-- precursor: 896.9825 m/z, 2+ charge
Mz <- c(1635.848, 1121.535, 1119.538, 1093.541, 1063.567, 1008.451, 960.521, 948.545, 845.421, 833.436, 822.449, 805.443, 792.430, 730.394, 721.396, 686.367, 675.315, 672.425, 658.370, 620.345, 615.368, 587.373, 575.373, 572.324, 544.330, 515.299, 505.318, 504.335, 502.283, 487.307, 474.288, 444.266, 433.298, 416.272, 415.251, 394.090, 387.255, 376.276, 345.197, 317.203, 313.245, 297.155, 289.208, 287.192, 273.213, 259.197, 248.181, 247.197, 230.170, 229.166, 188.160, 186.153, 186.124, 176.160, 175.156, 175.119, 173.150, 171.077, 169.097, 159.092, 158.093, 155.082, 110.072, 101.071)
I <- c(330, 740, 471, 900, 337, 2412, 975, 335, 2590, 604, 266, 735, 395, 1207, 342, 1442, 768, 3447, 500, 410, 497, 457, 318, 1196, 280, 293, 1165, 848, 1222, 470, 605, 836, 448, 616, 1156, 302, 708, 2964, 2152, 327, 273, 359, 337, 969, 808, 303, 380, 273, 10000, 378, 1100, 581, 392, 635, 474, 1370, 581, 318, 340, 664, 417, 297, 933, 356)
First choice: [+229.1629]-DVQNFPAATDEK[+229.1629], probability 99%
Mods: a TMT 6/10/11-plex tag on the N-terminus and a TMT 6/10/11-plex tag on K12 | Cleavages seen: 10 of 11 | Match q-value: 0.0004 | Source protein: Protein diaphanous homolog 1 (Diaph1, O08808) | Protein positions: 1055-1066 | Protein's organism: Mus musculus | Observed mass: 1791.950 Da
Assigned peaks: Imm-Q (101.07) | intact tag (230.17) | a1 (317.20) | b1 (345.20) | y1 (376.28) | a2 (416.27) | b2 (444.27) | y2-H2O (487.31) | y2 (505.32) | a3 (544.33) | b3 (572.32) | y3 (620.35) | a4 (658.37) | b4 (686.37) | y4 (721.40) | y5 (792.43) | a5 (805.44) | b5 (833.44) | y7 (960.52)

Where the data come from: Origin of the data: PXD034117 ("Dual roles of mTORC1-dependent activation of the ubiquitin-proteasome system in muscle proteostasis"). The sample was taken from Mus musculus. Conditions of this sample: material: skeletal muscle. Proteins were digested with trypsin. MS instrument: Q Exactive HF.